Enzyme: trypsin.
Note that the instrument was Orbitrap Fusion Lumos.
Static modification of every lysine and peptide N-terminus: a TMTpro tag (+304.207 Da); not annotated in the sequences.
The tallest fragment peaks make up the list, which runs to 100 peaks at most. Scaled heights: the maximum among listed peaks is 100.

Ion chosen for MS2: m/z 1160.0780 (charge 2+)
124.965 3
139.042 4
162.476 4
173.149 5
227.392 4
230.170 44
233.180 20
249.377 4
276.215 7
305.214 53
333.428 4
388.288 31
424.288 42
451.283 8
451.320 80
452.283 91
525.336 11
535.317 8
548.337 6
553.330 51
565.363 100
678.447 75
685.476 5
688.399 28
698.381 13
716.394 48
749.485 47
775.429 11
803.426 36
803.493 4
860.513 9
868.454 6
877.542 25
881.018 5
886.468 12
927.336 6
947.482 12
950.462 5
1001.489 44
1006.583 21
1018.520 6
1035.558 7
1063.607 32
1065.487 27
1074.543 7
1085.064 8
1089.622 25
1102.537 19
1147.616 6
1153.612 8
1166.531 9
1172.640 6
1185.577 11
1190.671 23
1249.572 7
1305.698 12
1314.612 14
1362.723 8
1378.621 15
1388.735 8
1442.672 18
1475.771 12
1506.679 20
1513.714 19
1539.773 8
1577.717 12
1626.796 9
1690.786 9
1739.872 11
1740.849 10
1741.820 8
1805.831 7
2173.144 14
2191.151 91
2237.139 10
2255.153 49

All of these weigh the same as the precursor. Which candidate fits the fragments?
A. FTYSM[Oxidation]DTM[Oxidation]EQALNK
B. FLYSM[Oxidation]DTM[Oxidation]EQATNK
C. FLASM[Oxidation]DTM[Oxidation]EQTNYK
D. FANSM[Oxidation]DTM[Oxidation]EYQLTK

A, peptide FTYSM[Oxidation]DTM[Oxidation]EQALNK. Per candidate, the matched b and y ions number 14 for A, 3 for B, 3 for C and 2 for D.

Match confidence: 99%
Ion assignments:
451.320: y1 +K
565.363: y2 +N
678.447: y3 +L
749.485: y4 +A
877.542: y5 +Q
1006.583: y6 +E
1153.612: y7 +M[Oxidation]
452.283: b1 +F
553.330: b2 +T
716.394: b3 +Y
803.426: b4 +S
950.462: b5 +M[Oxidation]
1065.487: b6 +D
1166.531: b7 +T
548.337: y2-NH3
860.513: y5-NH3
1089.622: y7-CH4SO
1190.671: y8-CH4SO
1305.698: y9-CH4SO
1539.773: y11-CH4SO
535.317: b2-H2O
698.381: b3-H2O
886.468: b5-CH4SO
1001.489: b6-CH4SO
1102.537: b7-CH4SO
1249.572: b8-CH4SO
1378.621: b9-CH4SO
1506.679: b10-CH4SO
1577.717: b11-CH4SO
1690.786: b12-CH4SO
424.288: a1
525.336: a2
688.399: a3
775.429: a4
305.214: intact tag